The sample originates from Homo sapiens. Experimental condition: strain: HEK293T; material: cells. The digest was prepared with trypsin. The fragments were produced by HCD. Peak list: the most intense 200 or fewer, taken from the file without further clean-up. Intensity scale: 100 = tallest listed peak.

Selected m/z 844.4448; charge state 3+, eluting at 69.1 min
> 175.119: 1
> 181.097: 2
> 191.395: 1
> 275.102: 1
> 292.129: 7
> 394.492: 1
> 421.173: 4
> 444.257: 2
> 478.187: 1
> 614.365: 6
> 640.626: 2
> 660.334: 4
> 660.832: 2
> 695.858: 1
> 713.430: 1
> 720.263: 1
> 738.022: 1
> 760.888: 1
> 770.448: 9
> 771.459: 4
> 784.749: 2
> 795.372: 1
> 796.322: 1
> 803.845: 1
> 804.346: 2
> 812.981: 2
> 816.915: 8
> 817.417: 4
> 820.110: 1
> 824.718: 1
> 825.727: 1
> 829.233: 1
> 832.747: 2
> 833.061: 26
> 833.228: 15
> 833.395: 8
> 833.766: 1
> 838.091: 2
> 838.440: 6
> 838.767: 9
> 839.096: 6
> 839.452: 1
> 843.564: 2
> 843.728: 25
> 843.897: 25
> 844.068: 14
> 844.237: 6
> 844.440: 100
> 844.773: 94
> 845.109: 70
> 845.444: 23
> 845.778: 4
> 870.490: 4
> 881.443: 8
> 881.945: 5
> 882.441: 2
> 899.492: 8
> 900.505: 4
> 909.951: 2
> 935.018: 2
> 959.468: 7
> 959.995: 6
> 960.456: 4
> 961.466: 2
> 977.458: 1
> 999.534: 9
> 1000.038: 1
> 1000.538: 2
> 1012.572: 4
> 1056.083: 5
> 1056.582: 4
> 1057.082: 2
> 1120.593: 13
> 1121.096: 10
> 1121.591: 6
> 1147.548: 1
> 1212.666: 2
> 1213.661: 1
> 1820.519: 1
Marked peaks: y1 +R at 175.119; y4 +TAP at 444.257; y6 +AV at 614.365; y7 +V at 713.430; y8 +G at 770.448; y9 +E at 899.492; y10 +L at 1012.572; y12 +AE at 1212.666; y15 2+ +RKK at 812.981; y16 2+ +D at 870.490; y17 2+ +E at 935.018; y18 2+ +E at 999.534; y19 2+ +I at 1056.083; y20 2+ +E at 1120.593; b2 +YQ at 292.129; b3 +E at 421.173; b10 2+ at 660.334; b11 2+ +A at 695.858; b13 2+ +EL at 816.915; b14 2+ +E at 881.443; b15 2+ +G at 909.951; b16 2+ +V at 959.468; b2-NH3 at 275.102; precursor-H2O 3+ at 838.440; precursor 3+ at 844.440; b10 2+ iso1 at 660.832; b13 2+ iso1 at 817.417; precursor 3+ iso1 at 844.773; precursor 3+ iso2 at 845.109; precursor 3+ iso3 at 845.444; b14 2+ iso1 at 881.945; b14 2+ iso2 at 882.441; y18 2+ iso1 at 1000.038; y18 2+ iso2 at 1000.538; y19 2+ iso1 at 1056.582; y19 2+ iso2 at 1057.082; y20 2+ iso1 at 1121.096; y20 2+ iso2 at 1121.591; y12 iso1 at 1213.661
What it could be:
  YQEIEEDRKKAELEGVAVTAPR, 99%
Mods: none; Formula: C109H179N31O38; Precursor mass error: +3.9 ppm; Intensity explained: 70%; Protein match: Coiled-coil domain-containing protein 9 (CCDC9, Q9Y3X0); Taxon: Homo sapiens; Measured neutral mass: 2530.313 Da; Order not shown by the fragments: Y1-Q2, R8-K10, A17-V18, T19-P21